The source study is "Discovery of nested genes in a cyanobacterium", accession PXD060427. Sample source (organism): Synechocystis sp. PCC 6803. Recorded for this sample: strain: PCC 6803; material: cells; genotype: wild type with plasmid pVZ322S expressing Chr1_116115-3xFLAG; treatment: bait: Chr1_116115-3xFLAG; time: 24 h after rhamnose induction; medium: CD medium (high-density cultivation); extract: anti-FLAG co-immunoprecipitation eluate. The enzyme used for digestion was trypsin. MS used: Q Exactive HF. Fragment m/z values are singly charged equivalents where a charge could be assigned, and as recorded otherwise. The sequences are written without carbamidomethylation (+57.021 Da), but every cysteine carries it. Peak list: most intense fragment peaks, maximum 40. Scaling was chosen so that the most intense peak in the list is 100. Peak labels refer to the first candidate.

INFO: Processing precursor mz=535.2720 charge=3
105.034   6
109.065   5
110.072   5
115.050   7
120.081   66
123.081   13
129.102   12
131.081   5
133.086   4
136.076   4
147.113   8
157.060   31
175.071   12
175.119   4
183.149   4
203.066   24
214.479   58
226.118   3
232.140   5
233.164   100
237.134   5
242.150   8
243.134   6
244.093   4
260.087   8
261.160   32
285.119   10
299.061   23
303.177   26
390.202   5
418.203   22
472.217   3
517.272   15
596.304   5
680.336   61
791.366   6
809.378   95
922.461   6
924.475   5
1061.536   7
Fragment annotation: 147.113 is y1 +K, 131.081 is y2^2 +N, 596.304 is y5 +TSF, 924.475 is y8 +TVQ, 1061.536 is y9 +H, 203.066 is b2 +SD, 260.087 is b3 +G, 680.336 is b7, 129.102 is y1-H2O, 175.071 is a2, 242.150 is GAL internal, 244.093 is DGA internal, 110.072 is Imm-H, 120.081 is Imm-F
Hits:
- SDGALVHTVQTSFNK: 99%
Formula: C69H110N20O24
Calculated monoisotopic mass: 1602.8002 Da
Explained intensity: 31%
Backbone bonds with an ion: 7 of 14
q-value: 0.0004
Residues the ladder does not order: S1-D2, A4-V6, T8-Q10, T11-F13